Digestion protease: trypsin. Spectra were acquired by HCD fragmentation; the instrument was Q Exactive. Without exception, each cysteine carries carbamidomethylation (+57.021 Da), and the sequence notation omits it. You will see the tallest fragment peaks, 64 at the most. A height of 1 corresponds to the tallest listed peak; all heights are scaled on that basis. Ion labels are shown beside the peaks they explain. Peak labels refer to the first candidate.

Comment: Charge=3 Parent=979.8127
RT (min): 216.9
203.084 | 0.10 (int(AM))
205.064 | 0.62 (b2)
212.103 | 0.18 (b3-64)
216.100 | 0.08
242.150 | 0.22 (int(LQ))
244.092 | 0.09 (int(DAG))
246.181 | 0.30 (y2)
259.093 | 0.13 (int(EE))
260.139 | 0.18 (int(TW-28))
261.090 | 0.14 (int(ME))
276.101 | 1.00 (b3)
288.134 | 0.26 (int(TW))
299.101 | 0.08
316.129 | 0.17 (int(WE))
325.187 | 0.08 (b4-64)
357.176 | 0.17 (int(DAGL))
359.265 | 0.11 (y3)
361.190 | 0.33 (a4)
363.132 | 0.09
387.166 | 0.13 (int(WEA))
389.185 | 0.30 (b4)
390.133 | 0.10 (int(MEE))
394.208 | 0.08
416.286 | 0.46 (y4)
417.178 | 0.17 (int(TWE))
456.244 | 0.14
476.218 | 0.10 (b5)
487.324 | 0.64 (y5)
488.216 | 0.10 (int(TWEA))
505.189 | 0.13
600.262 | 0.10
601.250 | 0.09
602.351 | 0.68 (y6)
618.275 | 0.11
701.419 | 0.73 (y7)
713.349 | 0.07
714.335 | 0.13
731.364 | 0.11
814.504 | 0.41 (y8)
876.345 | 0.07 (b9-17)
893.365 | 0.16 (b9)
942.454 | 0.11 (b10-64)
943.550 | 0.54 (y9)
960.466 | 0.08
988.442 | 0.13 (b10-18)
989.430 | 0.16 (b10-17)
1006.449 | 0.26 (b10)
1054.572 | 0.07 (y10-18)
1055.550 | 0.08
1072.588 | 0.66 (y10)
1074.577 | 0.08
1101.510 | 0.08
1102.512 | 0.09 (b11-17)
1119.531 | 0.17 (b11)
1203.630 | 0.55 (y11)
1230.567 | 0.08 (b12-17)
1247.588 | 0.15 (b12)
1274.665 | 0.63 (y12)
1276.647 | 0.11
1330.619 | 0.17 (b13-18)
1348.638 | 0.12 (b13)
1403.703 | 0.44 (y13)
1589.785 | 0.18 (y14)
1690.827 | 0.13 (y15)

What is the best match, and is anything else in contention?
#1 GM[Oxidation]AISSNTDILQTWEAMEELVDAGLVK (firm)

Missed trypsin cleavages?
None.

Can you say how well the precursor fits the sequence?
Theory gives m/z 979.8122; the error is then +0.5 ppm.

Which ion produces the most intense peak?
m/z 276.101 is b3: the first 3 residues (GMA), charge 1+.

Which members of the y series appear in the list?
y2, y3, y4, y5, y6, y7, y8, y9, y10, y11, y12, y13, y14 and y15.